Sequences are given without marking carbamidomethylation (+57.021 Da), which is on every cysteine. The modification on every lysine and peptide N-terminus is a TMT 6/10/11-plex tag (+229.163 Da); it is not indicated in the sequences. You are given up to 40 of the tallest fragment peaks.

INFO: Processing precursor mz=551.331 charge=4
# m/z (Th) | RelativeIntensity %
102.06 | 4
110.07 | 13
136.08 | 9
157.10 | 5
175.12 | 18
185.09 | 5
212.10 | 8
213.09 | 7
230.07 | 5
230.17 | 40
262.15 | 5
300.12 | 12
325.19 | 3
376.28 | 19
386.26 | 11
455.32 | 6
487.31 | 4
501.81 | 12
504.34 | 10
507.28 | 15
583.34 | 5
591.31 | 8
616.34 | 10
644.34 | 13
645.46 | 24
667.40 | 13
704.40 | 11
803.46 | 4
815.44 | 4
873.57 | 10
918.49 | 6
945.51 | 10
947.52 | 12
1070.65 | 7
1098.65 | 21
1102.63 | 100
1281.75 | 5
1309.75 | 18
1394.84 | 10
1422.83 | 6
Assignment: YNHPKPNLLYQK (99%)
Chemical formula: C95[13C]12H167N22[15N]3O24 | Theoretical neutral mass: 2201.2929 Da | Explained intensity: 43% | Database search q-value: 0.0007 | Protein: G patch domain-containing protein 4 (GPATCH4, Q5T3I0) | Neutral mass: 2201.295 Da | Residues whose order the peaks leave open: Y1-N2, P4-K5, P6-N7
Labelled peaks: 110.07 immonium H, 136.08 immonium Y, 230.17 whole tag, 325.19 int(PNL), 376.28 y1, 487.31 y2-NH3, 504.34 y2, 507.28 b2, 616.34 a3, 644.34 b3, 667.40 y3, 1070.65 a5, 1098.65 b5, 1281.75 a7, 1309.75 b7, 1394.84 a8, 1422.83 b8

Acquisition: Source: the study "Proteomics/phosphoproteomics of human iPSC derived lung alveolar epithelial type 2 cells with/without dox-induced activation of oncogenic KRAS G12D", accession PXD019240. The sample derives from Homo sapiens. The sample: strain: iPSC line with NKX2-1 GFP and SFTPC tdTomato reporters; material: iPSC-derived alveolar epithelial type 2 cells; genotype: doxycycline-inducible KRAS G12D in AAVS1; extract: whole proteome; tmt mix: doxycycline vs vehicle. Protein cleavage by trypsin. MS/MS acquired on Q Exactive HF-X. Fragment peaks have been charge-reduced to 1+ wherever their charge could be determined.